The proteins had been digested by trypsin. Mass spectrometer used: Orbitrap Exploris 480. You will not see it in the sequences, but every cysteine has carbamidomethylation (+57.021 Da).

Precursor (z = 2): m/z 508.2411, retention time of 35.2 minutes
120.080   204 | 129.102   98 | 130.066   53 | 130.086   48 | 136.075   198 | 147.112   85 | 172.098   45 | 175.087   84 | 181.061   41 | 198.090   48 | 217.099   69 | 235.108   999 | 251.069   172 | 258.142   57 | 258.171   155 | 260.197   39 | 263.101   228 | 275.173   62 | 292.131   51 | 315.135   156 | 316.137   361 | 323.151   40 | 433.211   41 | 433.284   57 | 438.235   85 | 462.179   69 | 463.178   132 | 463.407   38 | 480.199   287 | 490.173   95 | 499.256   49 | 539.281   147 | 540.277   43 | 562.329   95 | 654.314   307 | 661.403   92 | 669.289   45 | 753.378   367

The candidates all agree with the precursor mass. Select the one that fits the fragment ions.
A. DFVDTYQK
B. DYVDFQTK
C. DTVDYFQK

Option A, DFVDTYQK.

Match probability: 99%
Peak annotations:
- 120.08: Imm-F
- 129.10: y(1)-H2O
- 130.09: y(1)-NH3
- 136.08: Imm-Y
- 147.11: y(1)
- 235.11: a(2)
- 258.14: y(2)-NH3
- 263.10: b(2)
- 275.17: y(2)
- 292.13: YQ internal
- 438.24: y(3)
- 539.28: y(4)
- 654.31: y(5)
- 753.38: y(6)